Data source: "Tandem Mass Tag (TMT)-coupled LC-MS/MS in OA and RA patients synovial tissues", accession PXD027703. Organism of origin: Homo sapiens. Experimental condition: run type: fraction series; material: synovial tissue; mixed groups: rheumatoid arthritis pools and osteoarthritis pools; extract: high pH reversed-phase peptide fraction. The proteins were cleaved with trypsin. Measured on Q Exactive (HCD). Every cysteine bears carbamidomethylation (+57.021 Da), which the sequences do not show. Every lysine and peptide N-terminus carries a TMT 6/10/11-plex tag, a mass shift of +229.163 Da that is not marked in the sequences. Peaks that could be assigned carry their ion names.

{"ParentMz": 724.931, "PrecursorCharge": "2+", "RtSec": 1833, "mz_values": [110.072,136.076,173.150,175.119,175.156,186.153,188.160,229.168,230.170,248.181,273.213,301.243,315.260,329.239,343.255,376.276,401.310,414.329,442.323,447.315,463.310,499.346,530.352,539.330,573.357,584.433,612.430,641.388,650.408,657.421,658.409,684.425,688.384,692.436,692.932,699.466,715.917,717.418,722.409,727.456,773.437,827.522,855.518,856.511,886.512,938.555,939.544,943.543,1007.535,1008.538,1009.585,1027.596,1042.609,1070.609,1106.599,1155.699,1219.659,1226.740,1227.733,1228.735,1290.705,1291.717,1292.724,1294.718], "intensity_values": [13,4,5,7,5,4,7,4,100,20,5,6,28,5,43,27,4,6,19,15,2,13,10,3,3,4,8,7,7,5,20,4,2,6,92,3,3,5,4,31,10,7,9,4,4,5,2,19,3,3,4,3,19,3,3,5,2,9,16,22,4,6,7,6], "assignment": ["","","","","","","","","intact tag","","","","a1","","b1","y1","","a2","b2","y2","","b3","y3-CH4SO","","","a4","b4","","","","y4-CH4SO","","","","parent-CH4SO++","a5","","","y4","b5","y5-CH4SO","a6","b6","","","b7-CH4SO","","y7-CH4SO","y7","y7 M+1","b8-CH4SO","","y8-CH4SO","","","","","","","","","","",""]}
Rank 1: IVGLDQM[+15.9949]AK - 99%
Modifications: oxidation on M7; Share of listed intensity explained: 68%; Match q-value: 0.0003; Protein match: Myosin-11 (MYH11, P35749); Location: 625-633; Taxon: Homo sapiens; Measured neutral mass: 1447.847 Da; Order taken from the database: none